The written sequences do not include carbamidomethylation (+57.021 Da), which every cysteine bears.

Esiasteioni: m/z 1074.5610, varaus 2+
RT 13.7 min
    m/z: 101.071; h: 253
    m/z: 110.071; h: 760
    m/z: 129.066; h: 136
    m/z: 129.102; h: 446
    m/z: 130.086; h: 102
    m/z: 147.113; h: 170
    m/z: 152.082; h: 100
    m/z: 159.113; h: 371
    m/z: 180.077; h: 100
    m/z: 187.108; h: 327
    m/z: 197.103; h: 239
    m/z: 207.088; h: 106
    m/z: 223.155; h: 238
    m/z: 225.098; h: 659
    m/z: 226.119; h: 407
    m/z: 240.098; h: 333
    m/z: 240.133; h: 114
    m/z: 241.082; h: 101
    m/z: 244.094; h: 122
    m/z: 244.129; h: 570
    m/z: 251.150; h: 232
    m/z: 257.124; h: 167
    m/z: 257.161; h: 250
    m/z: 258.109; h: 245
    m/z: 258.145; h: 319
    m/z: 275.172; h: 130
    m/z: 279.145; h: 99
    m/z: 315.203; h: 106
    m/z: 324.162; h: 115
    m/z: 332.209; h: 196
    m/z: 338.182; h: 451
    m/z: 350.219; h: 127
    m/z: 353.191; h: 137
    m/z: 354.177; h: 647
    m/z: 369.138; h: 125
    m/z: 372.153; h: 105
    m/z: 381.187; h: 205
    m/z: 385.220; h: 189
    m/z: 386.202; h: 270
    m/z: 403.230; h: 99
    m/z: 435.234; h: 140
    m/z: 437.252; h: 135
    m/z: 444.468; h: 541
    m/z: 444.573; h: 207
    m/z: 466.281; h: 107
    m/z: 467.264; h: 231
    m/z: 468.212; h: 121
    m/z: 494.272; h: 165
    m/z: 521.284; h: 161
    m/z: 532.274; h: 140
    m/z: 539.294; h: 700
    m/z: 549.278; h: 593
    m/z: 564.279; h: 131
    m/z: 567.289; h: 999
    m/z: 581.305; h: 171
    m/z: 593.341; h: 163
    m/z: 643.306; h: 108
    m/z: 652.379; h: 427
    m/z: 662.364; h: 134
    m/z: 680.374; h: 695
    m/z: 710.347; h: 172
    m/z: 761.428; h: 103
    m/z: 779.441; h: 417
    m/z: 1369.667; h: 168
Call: SVGVSHIVPQQLNEQEQQK [99%]
PTMs: none | Elemental formula: C91H150N28O32 | Theoretical neutral mass: 2147.0971 Da | Error: +4.8 ppm | Share of listed intensity explained: 82% | Observed mass: 2147.107 Da
Assigned peaks: y1 147.113 | y2 275.172 | y3 403.230 | y4 532.274 | y11 1369.667 | b2 187.108 | b3 244.129 | b6 567.289 | b7 680.374 | b8 779.441 | y1-H2O 129.102 | y1-NH3 130.086 | y2-H2O 257.161 | y2-NH3 258.145 | y3-H2O 385.220 | y3-NH3 386.202 | y5-NH3 643.306 | b3-H2O 226.119 | b6-H2O 549.278 | b7-H2O 662.364 | b8-H2O 761.428 | a2 159.113 | a6 539.294 | a7 652.379 | int. SH-CO 197.103 | int. SH-H2O 207.088 | int. HI-CO 223.155 | int. SH 225.098 | int. EQ-H2O 240.098 | int. NE 244.094 | int. HI 251.150 | int. QQ 257.124 | int. EQ 258.109 | int. SHI 338.182 | int. HIV 350.219 | int. PQQ 354.177 | int. NEQ 372.153 | int. GVSH 381.187 | int. VSHI 437.252 | int. PQQL 467.264 | int. PQQLN 581.305 | int. PQQLNE 710.347 | immonium Q 101.071 | immonium H 110.071

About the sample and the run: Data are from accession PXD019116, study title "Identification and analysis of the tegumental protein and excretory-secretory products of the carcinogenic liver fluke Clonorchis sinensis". Species listed for the study: Rattus norvegicus and Clonorchis sinensis. Proteins in urea lysis buffer were acetone precipitated, reduced, alkylated and trypsin digested, then desalted on Strata X SPE. NanoLC (EASY-nLC 1000, C18) coupled to an LTQ Orbitrap Elite, data-dependent top-20 HCD. Sample conditions: time: adult stage. Digest: trypsin. Data acquired on LTQ Orbitrap Elite.